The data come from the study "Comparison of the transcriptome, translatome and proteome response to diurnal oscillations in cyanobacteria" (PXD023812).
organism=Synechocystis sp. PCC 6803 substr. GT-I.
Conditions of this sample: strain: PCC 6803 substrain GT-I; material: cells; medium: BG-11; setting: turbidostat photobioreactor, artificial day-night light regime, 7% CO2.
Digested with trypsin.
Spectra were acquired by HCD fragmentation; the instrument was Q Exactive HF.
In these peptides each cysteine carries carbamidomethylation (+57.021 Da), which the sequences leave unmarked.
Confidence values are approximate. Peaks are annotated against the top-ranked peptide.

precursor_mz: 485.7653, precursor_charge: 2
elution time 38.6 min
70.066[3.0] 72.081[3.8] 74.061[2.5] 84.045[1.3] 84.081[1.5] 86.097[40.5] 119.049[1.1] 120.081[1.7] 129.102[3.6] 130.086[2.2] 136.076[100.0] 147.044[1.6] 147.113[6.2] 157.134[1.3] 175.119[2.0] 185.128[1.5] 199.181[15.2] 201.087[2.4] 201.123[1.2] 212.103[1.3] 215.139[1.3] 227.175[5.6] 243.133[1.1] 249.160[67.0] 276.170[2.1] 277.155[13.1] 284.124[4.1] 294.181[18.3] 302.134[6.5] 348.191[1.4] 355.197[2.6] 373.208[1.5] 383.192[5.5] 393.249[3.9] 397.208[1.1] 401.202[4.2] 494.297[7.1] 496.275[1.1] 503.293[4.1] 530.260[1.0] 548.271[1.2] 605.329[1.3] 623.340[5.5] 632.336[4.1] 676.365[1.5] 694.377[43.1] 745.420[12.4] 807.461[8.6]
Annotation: 147.11 y1, 294.18 y2, 393.25 y3, 494.30 y4, 623.34 y5, 694.38 y6, 807.46 y7, 277.16 b2, 348.19 b3, 129.10 y1-H2O, 130.09 y1-NH3, 276.17 y2-H2O, 605.33 y5-H2O, 676.37 y6-H2O, 249.16 a2, 157.13 int(LA-CO), 185.13 int(LA), 201.09 int(AE), 201.12 int(TV), 284.12 int(AET-H2O), 302.13 int(AET), 401.20 int(AETV), 72.08 V immonium, 74.06 T immonium, 84.05 E-H2O immonium, 84.08 K-NH3 immonium, 86.10 L/I immonium, 120.08 F immonium, 136.08 Y immonium
First choice: YLAETVFK
Reliability: 0.99
Calculated monoisotopic mass: 969.5171 Da | Intensity explained: 84% | Bonds covered: 7 of 7 | Taxon: Synechocystis sp. | Observed mass: 969.516 Da | Order not fixed by the main ion series: none